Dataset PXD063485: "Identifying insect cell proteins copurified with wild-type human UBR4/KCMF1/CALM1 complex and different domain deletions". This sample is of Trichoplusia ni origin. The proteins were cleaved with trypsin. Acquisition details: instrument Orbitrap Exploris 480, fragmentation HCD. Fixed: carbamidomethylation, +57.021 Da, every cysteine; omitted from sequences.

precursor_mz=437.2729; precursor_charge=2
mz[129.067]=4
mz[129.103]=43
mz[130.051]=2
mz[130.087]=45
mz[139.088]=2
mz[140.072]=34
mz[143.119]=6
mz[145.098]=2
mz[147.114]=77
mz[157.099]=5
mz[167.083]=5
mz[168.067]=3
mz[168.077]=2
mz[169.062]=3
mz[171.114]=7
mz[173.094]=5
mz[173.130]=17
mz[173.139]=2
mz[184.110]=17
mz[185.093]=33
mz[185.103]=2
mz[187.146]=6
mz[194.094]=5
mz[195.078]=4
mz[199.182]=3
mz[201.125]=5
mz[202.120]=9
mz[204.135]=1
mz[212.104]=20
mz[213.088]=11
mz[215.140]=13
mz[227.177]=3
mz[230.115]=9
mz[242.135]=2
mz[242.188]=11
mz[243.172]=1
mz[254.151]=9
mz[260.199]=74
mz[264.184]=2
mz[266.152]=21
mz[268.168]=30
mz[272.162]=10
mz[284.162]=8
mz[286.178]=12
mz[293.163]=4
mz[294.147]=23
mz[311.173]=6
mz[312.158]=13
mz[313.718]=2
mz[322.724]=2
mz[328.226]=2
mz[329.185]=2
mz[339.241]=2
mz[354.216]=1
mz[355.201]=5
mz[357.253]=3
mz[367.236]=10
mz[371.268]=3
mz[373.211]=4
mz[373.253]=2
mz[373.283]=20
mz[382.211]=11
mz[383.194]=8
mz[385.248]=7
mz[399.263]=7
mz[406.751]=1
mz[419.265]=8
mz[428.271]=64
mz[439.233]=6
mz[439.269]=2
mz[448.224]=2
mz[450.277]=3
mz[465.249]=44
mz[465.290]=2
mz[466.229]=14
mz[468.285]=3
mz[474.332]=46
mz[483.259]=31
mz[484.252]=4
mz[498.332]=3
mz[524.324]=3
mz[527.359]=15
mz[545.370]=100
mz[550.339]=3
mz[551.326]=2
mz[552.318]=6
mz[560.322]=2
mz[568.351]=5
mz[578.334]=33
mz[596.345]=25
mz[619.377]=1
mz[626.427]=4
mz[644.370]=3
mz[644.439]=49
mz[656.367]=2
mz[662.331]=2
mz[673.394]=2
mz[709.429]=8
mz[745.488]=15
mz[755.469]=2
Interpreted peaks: 147.114 y1 | 260.199 y2 | 373.283 y3 | 474.332 y4 | 545.370 y5 | 644.439 y6 | 322.724 y6^2 | 745.488 y7 | 230.115 b2 | 329.185 b3 | 129.103 y1-H2O | 130.087 y1-NH3 | 242.188 y2-H2O | 243.172 y2-NH3 | 527.359 y5-H2O | 264.184 y5-H2O^2 | 626.427 y6-H2O | 313.718 y6-H2O^2 | 212.104 b2-H2O | 213.088 b2-NH3 | 311.173 b3-H2O | 312.158 b3-NH3 | 382.211 b4-H2O | 383.194 b4-NH3 | 483.259 b5-H2O | 596.345 b6-H2O | 709.429 b7-H2O | 202.120 a2 | 428.271 parent-H2O^2 | 143.119 internal VA-CO | 145.098 internal AT-CO | 171.114 internal VA | 173.094 internal AT | 173.130 internal TV-CO | 187.146 internal TI-CO | 199.182 internal IL-CO | 201.125 internal TV | 215.140 internal TI | 227.177 internal IL | 254.151 internal TVA-H2O | 268.168 internal ATI-H2O | 272.162 internal TVA | 286.178 internal ATI | 328.226 internal TIL | 373.211 internal TVAT | 385.248 internal VATI | 399.263 internal ATIL
Putative IDs:
* QTVATILK, high, 99%
Elemental formula: C39H72N10O12
Calculated monoisotopic mass: 872.5331 Da
Precursor mass error: -2.1 ppm
Explained intensity: 70%
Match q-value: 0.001
Observed mass: 872.531 Da